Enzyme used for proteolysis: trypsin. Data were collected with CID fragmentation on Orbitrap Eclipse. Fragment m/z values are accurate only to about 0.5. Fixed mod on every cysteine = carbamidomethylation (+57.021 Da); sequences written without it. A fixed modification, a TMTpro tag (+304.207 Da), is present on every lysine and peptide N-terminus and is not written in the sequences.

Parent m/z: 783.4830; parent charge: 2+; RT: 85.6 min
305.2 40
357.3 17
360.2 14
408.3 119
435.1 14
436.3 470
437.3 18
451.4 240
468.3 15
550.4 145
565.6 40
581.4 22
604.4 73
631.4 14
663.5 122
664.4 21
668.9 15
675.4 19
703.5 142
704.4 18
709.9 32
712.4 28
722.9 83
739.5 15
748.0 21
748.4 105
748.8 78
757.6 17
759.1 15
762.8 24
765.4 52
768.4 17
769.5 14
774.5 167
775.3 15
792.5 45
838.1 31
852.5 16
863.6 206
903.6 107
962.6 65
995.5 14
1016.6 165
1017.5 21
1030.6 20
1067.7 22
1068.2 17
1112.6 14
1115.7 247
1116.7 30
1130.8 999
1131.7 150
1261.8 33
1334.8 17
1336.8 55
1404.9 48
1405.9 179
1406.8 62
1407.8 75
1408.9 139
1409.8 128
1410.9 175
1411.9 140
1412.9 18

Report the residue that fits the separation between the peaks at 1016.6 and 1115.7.
Peak-to-peak difference 99.1; matches valine (V), residue mass 99.1.

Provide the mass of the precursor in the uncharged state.
Applying (m/z − 1.00728) × 2 yields 1564.951 Da.

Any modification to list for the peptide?
No reportable modification.

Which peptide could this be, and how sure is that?
MPAVAELVK, probability 99%

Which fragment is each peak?
1130.8	y8
436.3	b1
1115.7	b8
451.4	y1
863.6	y5
1016.6	b7
1131.7	y8 isotope
550.4	y2
703.5	b4
663.5	y3
408.3	a1
903.6	b6
604.4	b3
962.6	y6
792.5	y4
1116.7	b8 isotope
1017.5	b7 isotope
664.4	y3 isotope
704.4	b4 isotope
437.3	b1 isotope

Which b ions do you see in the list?
b1, b3, b4, b6, b7 and b8.